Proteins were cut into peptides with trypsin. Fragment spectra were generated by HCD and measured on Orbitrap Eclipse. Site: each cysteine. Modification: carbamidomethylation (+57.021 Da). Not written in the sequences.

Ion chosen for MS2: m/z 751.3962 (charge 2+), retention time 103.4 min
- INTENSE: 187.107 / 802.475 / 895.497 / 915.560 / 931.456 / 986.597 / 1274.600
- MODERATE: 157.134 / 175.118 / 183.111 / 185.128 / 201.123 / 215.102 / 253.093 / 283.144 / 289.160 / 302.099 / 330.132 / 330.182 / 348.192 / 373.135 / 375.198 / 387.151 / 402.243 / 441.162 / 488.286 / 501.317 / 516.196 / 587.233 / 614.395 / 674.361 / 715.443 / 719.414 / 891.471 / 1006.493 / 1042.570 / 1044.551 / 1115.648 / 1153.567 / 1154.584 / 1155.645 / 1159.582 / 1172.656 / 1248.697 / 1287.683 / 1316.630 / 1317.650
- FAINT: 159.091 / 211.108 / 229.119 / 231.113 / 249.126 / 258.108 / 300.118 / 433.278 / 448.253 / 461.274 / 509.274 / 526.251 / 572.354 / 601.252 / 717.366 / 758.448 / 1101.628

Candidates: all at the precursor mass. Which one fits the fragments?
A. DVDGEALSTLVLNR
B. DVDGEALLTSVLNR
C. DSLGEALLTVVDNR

Option A: DVDGEALSTLVLNR.

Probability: 99%
Explained peaks:
175.118  y1
289.160  y2
402.243  y3
501.317  y4
614.395  y5
715.443  y6
802.475  y7
915.560  y8
986.597  y9
1115.648  y10
1172.656  y11
1287.683  y12
215.102  b2
330.132  b3
387.151  b4
516.196  b5
587.233  b6
1155.645  y11-NH3
187.107  a2
157.134  int. AL-CO
183.111  int. LS-H2O
185.128  int. AL
201.123  int. LS
258.108  int. GEA
302.099  int. DGE
373.135  int. DGEA